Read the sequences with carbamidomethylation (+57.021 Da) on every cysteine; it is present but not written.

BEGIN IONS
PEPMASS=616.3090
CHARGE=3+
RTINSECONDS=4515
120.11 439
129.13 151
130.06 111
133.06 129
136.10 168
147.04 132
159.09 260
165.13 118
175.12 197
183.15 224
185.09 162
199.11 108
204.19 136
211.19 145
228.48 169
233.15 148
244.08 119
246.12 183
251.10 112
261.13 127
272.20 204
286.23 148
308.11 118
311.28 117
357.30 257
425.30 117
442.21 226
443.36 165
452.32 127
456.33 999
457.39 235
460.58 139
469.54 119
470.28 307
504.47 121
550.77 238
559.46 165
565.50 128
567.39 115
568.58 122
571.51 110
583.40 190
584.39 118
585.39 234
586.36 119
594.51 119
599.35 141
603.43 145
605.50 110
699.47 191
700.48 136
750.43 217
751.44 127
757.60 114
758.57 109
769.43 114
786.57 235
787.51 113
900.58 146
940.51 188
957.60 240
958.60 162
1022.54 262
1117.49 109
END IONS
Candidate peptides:
1. LGDALLFCGNSNEPLAR (99%)
Calculated monoisotopic mass: 1845.9043 Da; Precursor mass error: +0.5 ppm; Source protein: ribose-phosphate diphosphokinase (TGME49_220100, S8F5K6); Residues: 235-251; Organism: Toxoplasma gondii; Neutral mass: 1845.905 Da; Residues the ladder does not order: L1-D3, P14-L15
Ion assignments:
120.11: imm F
175.12: y1
246.12: y2
286.23: b3
357.30: b4
452.32: b5-H2O
456.33: y4
457.39: y4 isotope
470.28: b5
559.46: y10++
567.39: y5-H2O
583.40: b6
585.39: y5
586.36: y5 isotope
699.47: y6
769.43: y7-NH3
786.57: y7
787.51: y7 isotope
900.58: y8
940.51: y9-NH3
957.60: y9
958.60: y9 isotope
1117.49: y10

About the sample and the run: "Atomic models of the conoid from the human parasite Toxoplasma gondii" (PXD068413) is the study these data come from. Sample species: Toxoplasma gondii. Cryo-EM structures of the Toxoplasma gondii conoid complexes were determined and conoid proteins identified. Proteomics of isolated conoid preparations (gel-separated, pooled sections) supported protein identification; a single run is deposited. The digesting enzyme was trypsin. The mass spectrometer used for acquisition was Orbitrap Eclipse. Fragment m/z values are accurate only to about 0.5.